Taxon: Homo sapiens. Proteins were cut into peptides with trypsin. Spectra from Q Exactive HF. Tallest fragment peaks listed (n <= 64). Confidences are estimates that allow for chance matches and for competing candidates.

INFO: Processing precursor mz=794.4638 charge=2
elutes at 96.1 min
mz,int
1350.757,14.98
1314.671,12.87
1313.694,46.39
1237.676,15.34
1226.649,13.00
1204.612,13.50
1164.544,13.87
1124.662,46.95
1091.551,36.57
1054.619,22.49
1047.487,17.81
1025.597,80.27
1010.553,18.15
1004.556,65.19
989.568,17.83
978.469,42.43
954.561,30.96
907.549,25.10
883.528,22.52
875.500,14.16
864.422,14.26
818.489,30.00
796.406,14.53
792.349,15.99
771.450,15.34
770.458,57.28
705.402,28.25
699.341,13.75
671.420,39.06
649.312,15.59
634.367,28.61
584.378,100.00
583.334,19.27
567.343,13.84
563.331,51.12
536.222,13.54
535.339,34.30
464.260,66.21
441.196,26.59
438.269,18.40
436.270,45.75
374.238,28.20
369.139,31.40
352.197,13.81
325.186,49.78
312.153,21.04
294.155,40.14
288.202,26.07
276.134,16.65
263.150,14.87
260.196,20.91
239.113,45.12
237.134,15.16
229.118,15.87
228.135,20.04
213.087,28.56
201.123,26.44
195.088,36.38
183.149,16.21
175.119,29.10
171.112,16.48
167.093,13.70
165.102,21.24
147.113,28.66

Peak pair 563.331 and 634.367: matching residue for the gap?
The gap equals 71.036 and corresponds to alanine (A), which has a residue mass of 71.037.

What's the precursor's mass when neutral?
Result 1586.913 Da; calc: (m/z − 1.00728) × 2.

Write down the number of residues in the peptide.
16 residues in total.

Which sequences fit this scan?
GIVGHVAALGEPLNIK
How sure: very strong

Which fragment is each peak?
147.11 -> y1 | 260.20 -> y2 | 374.24 -> y3 | 584.38 -> y5 | 883.53 -> y8 | 954.56 -> y9 | 1025.60 -> y10 | 1124.66 -> y11 | 171.11 -> b2 | 464.26 -> b5 | 563.33 -> b6 | 634.37 -> b7 | 705.40 -> b8 | 818.49 -> b9 | 875.50 -> b10 | 1004.56 -> b11 | 567.34 -> y5-NH3 | 294.16 -> int. VGH | 325.19 -> int. PLN | 438.27 -> int. PLNI

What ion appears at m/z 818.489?
Ion b9 is the peak at m/z 818.489: the first 9 residues (GIVGHVAAL), charge 1+.

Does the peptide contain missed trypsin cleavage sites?
No missed sites.